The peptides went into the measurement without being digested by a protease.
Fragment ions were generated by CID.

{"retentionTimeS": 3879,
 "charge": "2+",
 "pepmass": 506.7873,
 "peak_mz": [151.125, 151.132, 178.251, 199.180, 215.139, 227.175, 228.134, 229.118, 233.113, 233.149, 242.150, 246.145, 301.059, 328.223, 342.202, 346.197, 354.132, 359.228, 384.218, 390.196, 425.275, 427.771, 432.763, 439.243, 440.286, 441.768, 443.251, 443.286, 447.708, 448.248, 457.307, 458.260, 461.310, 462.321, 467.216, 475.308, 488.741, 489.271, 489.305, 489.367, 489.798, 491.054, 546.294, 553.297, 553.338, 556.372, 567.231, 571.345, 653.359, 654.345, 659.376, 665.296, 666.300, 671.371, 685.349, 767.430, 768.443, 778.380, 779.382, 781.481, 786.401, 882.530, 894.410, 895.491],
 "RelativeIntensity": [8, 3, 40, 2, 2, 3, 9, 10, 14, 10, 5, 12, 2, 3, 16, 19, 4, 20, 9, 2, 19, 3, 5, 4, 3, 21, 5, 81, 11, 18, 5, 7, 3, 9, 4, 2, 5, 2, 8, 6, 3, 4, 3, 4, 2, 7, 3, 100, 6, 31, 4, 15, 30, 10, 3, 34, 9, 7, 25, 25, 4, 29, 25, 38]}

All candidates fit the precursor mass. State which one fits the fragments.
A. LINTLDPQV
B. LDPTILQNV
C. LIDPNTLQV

Result: C, LIDPNTLQV. b and y ion matches: 5 for A, 2 for B and 10 for C.

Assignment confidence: 99%
Marked peaks: 199.180 a2+; 227.175 b2+; 228.134 y2-H2O+; 229.118 y2-NH3+; 246.145 y2+; 342.202 b3+; 359.228 y3+; 443.251 y4-NH3+; 553.297 b5+; 653.359 y6-H2O+; 654.345 b6+; 671.371 y6+; 767.430 b7+; 786.401 y7+; 895.491 b8+
Probable co-eluting peptide: KLSEIPLTL [z=2] - 233.149 y2+; 443.286 y4+; 458.260 b4+; 556.372 y5+; 571.345 b5+; 781.481 b7+; 882.530 b8+